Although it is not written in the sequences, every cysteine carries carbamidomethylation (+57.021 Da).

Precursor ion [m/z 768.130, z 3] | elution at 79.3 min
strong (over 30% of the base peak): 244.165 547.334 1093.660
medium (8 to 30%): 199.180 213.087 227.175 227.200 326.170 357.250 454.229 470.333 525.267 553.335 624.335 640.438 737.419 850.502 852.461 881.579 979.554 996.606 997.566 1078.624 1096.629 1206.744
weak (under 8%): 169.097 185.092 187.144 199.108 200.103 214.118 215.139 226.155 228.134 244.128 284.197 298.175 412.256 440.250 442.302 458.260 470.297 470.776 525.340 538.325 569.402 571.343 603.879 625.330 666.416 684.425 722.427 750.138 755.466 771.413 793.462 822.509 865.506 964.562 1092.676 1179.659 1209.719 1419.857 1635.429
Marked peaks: 244.17 y2; 357.25 y3; 470.33 y4; 569.40 y5; 640.44 y6; 881.58 y8; 996.61 y9; 1093.66 y10; 547.33 y10(2+); 1206.74 y11; 603.88 y11(2+); 1419.86 y14; 227.18 b2; 470.30 b5; 571.34 b6; 684.43 b7; 755.47 b8; 997.57 b11; 1096.63 b12; 1209.72 b13; 226.16 y2-H2O; 553.34 b6-H2O; 666.42 b7-H2O; 865.51 b9-H2O; 979.55 b11-H2O; 1078.62 b12-H2O; 199.18 a2; 442.30 a5; 185.09 internal PN[Deamidated]-CO; 187.14 internal TI-CO; 200.10 internal AQ; 213.09 internal PN[Deamidated]; 214.12 internal GGV; 215.14 internal TI; 244.13 internal SGV; 284.20 internal AVL; 326.17 internal LPN[Deamidated]; 412.26 internal IQAV; 454.23 internal PN[Deamidated]IQ; 525.27 internal PN[Deamidated]IQA; 624.34 internal PN[Deamidated]IQAV
Possible peptides:
- LLSGVTIAQGGVLPN[Deamidated]IQAVLLPK (prob. 0.95)
Mods: deamidation on N15 | Explained intensity: 75% | Bond coverage: 16 of 22

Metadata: The biological source of the sample is Drosophila melanogaster. Conditions of this sample: material: ovary; extract: streptavidin-enriched biotinylated peptides. The proteins had been digested by trypsin. Acquired on Orbitrap Eclipse with HCD.